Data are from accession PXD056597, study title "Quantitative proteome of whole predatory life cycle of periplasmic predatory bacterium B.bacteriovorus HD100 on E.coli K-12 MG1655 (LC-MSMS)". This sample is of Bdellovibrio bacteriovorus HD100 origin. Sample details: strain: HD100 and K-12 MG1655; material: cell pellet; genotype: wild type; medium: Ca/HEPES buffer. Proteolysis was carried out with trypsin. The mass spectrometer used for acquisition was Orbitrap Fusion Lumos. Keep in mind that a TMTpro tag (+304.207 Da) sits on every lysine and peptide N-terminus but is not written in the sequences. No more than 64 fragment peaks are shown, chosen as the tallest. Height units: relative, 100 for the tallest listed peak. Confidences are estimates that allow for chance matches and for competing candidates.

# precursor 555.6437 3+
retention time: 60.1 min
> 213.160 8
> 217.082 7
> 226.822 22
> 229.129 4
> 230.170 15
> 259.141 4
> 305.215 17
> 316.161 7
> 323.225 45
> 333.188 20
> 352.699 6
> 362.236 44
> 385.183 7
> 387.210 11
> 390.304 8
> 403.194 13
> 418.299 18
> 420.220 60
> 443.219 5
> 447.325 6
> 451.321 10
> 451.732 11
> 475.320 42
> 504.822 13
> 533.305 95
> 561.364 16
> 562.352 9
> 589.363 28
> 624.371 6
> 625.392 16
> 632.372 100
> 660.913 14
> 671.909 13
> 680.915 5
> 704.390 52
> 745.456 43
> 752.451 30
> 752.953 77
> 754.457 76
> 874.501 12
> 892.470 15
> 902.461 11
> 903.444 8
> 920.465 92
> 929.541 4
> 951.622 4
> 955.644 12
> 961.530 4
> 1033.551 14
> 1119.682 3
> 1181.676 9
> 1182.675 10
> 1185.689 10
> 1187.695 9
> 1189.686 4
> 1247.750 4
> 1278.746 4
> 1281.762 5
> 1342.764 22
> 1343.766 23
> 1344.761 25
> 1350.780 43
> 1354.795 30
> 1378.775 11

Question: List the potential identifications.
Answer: GLNDSEIVISGTR
Match confidence: 0.99

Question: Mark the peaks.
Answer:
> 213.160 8 [internal-IV]
> 217.082 7 [internal-SE]
> 226.822 22 [?]
> 229.129 4 [?]
> 230.170 15 [?]
> 259.141 4 [y2-17]
> 305.215 17 [tag ion]
> 316.161 7 [y3-17]
> 323.225 45 [?]
> 333.188 20 [y3]
> 352.699 6 [?]
> 362.236 44 [b1]
> 385.183 7 [?]
> 387.210 11 [?]
> 390.304 8 [?]
> 403.194 13 [y4-17]
> 418.299 18 [?]
> 420.220 60 [y4]
> 443.219 5 [?]
> 447.325 6 [a2]
> 451.321 10 [?]
> 451.732 11 [?]
> 475.320 42 [b2]
> 504.822 13 [?]
> 533.305 95 [y5]
> 561.364 16 [a3]
> 562.352 9 [?]
> 589.363 28 [b3]
> 624.371 6 [?]
> 625.392 16 [?]
> 632.372 100 [y6]
> 660.913 14 [?]
> 671.909 13 [?]
> 680.915 5 [?]
> 704.390 52 [b4]
> 745.456 43 [y7]
> 752.451 30 [?]
> 752.953 77 [?]
> 754.457 76 [?]
> 874.501 12 [y8]
> 892.470 15 [a6]
> 902.461 11 [b6-18]
> 903.444 8 [b6-17]
> 920.465 92 [b6]
> 929.541 4 [?]
> 951.622 4 [?]
> 955.644 12 [?]
> 961.530 4 [y9]
> 1033.551 14 [b7]
> 1119.682 3 [?]
> 1181.676 9 [?]
> 1182.675 10 [?]
> 1185.689 10 [?]
> 1187.695 9 [?]
> 1189.686 4 [?]
> 1247.750 4 [?]
> 1278.746 4 [?]
> 1281.762 5 [?]
> 1342.764 22 [?]
> 1343.766 23 [?]
> 1344.761 25 [?]
> 1350.780 43 [?]
> 1354.795 30 [?]
> 1378.775 11 [?]

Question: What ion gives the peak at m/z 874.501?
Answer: m/z 874.501 = y8; the last 8 residues (EIVISGTR), charge 1+.

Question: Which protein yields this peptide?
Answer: UDP-glucose 4-epimerase (capE, Q6MME2), residues 154 to 166.

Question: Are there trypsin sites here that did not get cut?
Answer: Zero missed sites.

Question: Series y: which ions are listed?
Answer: y3, y4, y5, y6, y7, y8 and y9.